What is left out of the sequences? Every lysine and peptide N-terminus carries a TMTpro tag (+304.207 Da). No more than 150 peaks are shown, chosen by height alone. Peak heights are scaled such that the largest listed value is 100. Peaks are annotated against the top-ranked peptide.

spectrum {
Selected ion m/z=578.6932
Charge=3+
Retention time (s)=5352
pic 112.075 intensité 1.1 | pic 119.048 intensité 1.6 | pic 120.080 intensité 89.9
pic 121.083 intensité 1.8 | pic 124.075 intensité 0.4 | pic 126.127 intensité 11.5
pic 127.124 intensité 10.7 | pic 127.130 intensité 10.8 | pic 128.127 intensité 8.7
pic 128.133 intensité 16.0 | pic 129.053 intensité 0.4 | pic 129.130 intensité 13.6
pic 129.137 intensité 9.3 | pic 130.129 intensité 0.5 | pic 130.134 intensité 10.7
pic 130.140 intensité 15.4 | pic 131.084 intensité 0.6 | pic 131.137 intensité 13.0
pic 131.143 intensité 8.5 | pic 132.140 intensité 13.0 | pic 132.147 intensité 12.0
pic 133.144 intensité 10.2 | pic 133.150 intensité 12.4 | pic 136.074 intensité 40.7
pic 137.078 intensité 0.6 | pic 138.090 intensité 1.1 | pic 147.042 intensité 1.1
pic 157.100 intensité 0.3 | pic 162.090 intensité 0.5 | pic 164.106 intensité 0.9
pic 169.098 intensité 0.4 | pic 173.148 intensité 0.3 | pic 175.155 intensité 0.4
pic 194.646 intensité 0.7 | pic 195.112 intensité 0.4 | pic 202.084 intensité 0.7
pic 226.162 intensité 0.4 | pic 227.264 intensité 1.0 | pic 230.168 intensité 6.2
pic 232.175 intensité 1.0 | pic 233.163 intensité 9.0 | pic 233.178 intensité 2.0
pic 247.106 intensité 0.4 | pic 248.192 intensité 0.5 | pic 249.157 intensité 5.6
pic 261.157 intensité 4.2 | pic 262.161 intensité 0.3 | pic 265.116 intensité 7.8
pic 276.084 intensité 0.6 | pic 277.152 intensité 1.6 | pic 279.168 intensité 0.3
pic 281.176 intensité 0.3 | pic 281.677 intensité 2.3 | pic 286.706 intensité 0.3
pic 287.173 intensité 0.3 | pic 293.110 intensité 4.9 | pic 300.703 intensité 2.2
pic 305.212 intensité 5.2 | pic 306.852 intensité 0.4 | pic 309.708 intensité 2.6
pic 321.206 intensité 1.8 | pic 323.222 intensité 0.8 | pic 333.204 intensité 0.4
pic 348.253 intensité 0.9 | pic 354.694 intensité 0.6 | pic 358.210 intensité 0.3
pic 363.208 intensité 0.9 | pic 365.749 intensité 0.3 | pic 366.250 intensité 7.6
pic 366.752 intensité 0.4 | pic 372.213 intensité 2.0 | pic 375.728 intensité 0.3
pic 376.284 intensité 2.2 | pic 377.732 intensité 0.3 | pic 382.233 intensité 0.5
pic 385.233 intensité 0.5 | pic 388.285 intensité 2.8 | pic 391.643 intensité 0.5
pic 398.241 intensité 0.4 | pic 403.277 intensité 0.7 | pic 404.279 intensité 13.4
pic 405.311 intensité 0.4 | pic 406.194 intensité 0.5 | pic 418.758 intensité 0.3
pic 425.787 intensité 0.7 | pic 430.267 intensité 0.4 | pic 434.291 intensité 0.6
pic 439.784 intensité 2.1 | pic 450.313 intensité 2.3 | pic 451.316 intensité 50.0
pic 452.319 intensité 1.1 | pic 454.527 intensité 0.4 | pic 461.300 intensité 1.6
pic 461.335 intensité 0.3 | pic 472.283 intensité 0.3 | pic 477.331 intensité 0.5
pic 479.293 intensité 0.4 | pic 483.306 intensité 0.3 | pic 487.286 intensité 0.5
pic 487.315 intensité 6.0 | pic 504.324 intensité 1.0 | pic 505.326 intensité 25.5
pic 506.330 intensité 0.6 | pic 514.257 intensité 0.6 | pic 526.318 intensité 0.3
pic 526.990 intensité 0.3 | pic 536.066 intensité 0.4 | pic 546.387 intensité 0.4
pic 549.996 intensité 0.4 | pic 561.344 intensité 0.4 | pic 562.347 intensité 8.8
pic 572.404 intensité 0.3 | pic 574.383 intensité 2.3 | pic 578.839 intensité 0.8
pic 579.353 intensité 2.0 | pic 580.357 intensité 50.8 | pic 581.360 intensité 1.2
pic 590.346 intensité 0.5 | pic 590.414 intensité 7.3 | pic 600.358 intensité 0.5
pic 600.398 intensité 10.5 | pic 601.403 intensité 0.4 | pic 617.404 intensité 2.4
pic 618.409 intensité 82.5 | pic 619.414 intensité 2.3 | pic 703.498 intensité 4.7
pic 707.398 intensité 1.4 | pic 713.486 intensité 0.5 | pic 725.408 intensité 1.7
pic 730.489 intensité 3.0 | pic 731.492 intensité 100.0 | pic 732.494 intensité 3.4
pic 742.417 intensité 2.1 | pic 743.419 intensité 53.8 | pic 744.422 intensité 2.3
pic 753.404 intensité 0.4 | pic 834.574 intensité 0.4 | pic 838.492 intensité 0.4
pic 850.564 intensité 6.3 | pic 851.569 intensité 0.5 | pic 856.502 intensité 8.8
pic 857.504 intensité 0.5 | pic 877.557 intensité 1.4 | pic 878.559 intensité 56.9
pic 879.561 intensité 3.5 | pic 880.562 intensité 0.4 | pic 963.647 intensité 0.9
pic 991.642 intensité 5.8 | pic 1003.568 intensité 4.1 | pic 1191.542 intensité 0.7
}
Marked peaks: y1 451.316 | y1^2+ 226.162 | y2 580.357 | y3 743.419 | y3^2+ 372.213 | y4 856.502 | y5 1003.568 | b1 404.279 | b2 505.326 | b3 618.409 | b4 731.492 | b5 878.559 | b6 991.642 | y1-17 434.291 | y2-18 562.347 | y2-18^2+ 281.677 | y3-18 725.408 | y3-18^2+ 363.208 | y4-18 838.492 | b2-18 487.315 | b3-18 600.398 | b4-18 713.486 | a1 376.284 | a2 477.331 | a3 590.414 | a4 703.498 | a5 850.564 | a6 963.647 | IF-28 internal 233.163 | IY-28 internal 249.157 | IF internal 261.157 | YE-28 internal 265.116 | IY internal 277.152 | YE internal 293.110 | IYE internal 406.194 | immonium F 120.080 | immonium Y 136.074 | intact tag 305.212 | reporter ion 126.127 | reporter ion 127.124 | reporter ion 127.130 | reporter ion 128.127 | reporter ion 128.133 | reporter ion 129.130 | reporter ion 129.137 | reporter ion 130.129 | reporter ion 130.134 | reporter ion 130.140 | reporter ion 131.137 | reporter ion 131.143 | reporter ion 132.140 | reporter ion 132.147 | reporter ion 133.144 | reporter ion 133.150 | immonium F isotope 121.083 | immonium Y isotope 137.078 | IF internal isotope 262.161 | y1 isotope 452.319 | b2 isotope 506.330 | y2 isotope 581.360 | b3-18 isotope 601.403 | b3 isotope 619.414 | b4 isotope 732.494 | y3 isotope 744.422 | a5 isotope 851.569 | y4 isotope 857.504 | b5 isotope 879.561 | b5 2nd isotope 880.562
Putative IDs:
#1 VTIIFIYEK, probability 99%
Calculated monoisotopic mass: 1733.0624 Da | Error: -2.7 ppm | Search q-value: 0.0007 | Source protein: Basigin (BSG, P35613) | Protein positions: 339-347 | Taxon: Homo sapiens | Specificity: one end was not made by the enzyme

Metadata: Sample species: Homo sapiens. The sample: strain: SK-MEL-28; material: melanoma cells. Protease: trypsin. Tandem mass spectra were obtained on Orbitrap Exploris 480 by means of HCD fragmentation.